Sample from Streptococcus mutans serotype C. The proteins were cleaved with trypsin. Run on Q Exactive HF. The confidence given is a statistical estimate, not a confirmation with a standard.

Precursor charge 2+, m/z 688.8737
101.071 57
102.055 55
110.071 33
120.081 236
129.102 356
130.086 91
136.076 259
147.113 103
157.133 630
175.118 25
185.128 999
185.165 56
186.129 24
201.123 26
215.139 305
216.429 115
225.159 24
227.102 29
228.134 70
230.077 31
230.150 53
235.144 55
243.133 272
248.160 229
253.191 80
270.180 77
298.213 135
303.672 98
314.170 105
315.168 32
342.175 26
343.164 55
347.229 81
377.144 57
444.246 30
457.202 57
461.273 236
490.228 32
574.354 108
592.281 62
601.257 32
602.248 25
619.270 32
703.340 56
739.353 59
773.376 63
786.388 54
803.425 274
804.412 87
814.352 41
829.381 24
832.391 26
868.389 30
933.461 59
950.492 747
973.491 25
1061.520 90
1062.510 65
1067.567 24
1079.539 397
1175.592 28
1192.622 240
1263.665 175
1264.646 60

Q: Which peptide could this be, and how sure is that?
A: IALEFDNLNVTK [secure, 99%]

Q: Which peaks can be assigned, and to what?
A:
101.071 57 n/a
102.055 55 E immonium
110.071 33 n/a
120.081 236 F immonium
129.102 356 y1-H2O
130.086 91 y1-NH3
136.076 259 n/a
147.113 103 y1
157.133 630 a2
175.118 25 n/a
185.128 999 b2
185.165 56 n/a
186.129 24 n/a
201.123 26 VT internal
215.139 305 LE-CO internal
216.429 115 n/a
225.159 24 n/a
227.102 29 n/a
228.134 70 NL internal
230.077 31 DN internal
230.150 53 y2-H2O
235.144 55 n/a
243.133 272 LE internal
248.160 229 y2
253.191 80 n/a
270.180 77 n/a
298.213 135 b3
303.672 98 n/a
314.170 105 ALE internal
315.168 32 NVT internal
342.175 26 NLN internal
343.164 55 DNL internal
347.229 81 y3
377.144 57 FDN internal
444.246 30 y4-NH3
457.202 57 DNLN internal
461.273 236 y4
490.228 32 FDNL internal
574.354 108 y5
592.281 62 n/a
601.257 32 n/a
602.248 25 n/a
619.270 32 n/a
703.340 56 n/a
739.353 59 n/a
773.376 63 n/a
786.388 54 y7-NH3
803.425 274 y7
804.412 87 n/a
814.352 41 n/a
829.381 24 n/a
832.391 26 n/a
868.389 30 n/a
933.461 59 y8-NH3
950.492 747 y8
973.491 25 n/a
1061.520 90 y9-H2O
1062.510 65 y9-NH3
1067.567 24 n/a
1079.539 397 y9
1175.592 28 y10-NH3
1192.622 240 y10
1263.665 175 y11
1264.646 60 n/a

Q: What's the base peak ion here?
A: That's b2 at m/z 185.128, in other words the first 2 residues (IA), charge 1+.

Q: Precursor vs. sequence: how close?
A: The m/z should be 688.8746 in theory, so the error is -1.4 ppm.

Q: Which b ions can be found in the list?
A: b2 and b3.